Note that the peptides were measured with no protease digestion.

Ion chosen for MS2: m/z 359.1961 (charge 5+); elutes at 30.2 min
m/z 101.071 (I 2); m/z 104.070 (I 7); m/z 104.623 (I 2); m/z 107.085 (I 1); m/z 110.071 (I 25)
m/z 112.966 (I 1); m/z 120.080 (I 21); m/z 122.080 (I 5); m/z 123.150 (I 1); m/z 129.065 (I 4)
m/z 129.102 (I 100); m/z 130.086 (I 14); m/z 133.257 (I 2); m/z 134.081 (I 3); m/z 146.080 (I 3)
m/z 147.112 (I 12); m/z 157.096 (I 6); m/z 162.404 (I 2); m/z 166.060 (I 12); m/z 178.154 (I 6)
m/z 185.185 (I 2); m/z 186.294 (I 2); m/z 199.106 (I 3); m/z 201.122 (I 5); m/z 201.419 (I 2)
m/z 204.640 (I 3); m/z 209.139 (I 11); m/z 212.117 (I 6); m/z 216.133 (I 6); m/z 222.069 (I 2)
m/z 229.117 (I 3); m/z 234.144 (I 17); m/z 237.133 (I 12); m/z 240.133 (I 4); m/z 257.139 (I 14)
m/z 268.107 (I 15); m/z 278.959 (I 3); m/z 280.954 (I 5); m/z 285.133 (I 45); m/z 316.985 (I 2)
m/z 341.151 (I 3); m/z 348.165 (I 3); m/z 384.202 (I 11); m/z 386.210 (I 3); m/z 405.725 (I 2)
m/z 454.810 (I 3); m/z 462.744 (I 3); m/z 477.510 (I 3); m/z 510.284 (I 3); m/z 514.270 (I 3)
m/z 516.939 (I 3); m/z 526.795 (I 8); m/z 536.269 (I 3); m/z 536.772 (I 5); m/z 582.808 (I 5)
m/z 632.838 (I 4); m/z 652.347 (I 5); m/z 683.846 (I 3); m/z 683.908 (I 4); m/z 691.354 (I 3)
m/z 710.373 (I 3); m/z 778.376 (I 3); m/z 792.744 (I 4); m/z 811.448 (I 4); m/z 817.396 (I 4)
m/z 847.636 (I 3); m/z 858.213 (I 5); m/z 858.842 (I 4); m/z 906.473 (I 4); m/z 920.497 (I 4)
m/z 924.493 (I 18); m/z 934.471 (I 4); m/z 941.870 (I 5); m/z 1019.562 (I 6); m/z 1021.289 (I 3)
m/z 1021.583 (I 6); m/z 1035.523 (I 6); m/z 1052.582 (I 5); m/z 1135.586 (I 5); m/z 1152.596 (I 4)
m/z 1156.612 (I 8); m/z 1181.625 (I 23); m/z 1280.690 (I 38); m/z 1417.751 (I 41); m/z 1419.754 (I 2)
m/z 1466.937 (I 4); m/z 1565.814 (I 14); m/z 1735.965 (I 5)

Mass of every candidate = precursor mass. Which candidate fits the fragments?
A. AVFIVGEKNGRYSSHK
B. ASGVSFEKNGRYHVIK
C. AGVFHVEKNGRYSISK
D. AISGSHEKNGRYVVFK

AGVFHVEKNGRYSISK, labeled C.

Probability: 99%
Peak assignments:
y1-H2O 129.102
y12 1417.751
y11 1280.690
imm H 110.071
y10 1181.625
imm F 120.080
y8 924.493
y2 234.144
y1-NH3 130.086
y1 147.112
internal-VFH 384.202
y9^2 526.795
y2-H2O 216.133
y10-NH3^2 582.808
y9 1052.582
y8-H2O 906.473
b2 129.065
y8^2 462.744
y7^2 405.725
a2 101.071